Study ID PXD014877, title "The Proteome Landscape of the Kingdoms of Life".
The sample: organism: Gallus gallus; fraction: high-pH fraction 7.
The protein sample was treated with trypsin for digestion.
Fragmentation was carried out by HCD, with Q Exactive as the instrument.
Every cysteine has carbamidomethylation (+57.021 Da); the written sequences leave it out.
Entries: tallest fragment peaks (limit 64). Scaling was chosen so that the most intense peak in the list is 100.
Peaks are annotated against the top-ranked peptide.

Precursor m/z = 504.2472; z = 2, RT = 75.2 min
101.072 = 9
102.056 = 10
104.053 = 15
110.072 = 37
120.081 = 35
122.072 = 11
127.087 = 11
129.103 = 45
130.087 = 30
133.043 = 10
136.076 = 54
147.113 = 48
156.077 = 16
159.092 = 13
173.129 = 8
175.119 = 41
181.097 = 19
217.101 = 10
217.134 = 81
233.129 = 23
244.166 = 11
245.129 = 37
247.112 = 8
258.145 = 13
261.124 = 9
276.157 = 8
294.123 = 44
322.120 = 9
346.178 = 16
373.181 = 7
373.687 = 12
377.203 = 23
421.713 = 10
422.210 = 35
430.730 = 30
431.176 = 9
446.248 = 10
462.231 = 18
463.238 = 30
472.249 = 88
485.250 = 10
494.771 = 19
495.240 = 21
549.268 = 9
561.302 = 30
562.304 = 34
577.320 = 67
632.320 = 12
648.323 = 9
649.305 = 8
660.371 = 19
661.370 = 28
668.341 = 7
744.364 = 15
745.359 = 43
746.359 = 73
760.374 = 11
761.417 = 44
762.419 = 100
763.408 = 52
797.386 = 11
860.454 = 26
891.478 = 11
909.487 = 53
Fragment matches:
mz,ion
102.056,E immonium
104.053,M immonium
129.103,y1-H2O
130.087,y1-NH3
147.113,y1
159.092,W immonium
181.097,b2-CH4SO
217.101,a2
258.145,y2-H2O
276.157,y2
373.687,y6-NH3 2+
377.203,y3
430.730,y7 2+
431.176,b3
472.249,parent-CH4SO 2+
495.240,parent-H2O 2+
577.320,y5
668.341,b6-CH4SO
797.386,b7-CH4SO
860.454,y7
Rank 1: M(+15.99)PWSITEK, probability 0.99
Modified residues: oxidation on M1
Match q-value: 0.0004
Observed mass: 1006.480 Da
Residues the ladder does not order: P2-W3, S4-I5